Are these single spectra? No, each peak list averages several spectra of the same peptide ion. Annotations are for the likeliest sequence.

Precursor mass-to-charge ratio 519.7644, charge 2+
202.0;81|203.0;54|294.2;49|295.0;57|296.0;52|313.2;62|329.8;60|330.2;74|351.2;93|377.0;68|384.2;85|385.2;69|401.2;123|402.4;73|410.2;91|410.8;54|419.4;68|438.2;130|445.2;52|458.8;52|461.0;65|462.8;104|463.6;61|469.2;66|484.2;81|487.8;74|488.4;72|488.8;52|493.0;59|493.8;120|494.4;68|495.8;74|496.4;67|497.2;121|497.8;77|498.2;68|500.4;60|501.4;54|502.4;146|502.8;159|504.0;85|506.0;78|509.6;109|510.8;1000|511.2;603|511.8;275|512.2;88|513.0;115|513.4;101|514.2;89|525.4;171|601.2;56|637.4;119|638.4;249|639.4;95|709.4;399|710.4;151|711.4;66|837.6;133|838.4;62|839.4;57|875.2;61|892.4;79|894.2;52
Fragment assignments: 294.2 [y(2)], 351.2 [y(3)], 438.2 [y(4)], 525.4 [y(5)], 638.4 [y(6)], 709.4 [y(7)], 837.6 [y(8)], 462.8 [y(9)^2], 202.0 [b(2)], 330.2 [b(3)], 401.2 [b(4)], 892.4 [b(9)], 313.2 [b(3)-17], 384.2 [b(4)-17], 497.2 [b(5)-17], 510.8 [parent-18^2], 639.4 [y(6) 13C], 710.4 [y(7) 13C], 838.4 [y(8) 13C]
First choice: NSQALSSGFK (0.99)
Chemical formula: C44H71N13O16
Theoretical neutral mass: 1037.5142 Da
Bonds covered: 9 of 9
Order not fixed by the main ion series: none

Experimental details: The sample under study is from Danio rerio. Peptides were fragmented with CID. Low-resolution MS/MS; allow 0.5 m/z on fragment masses.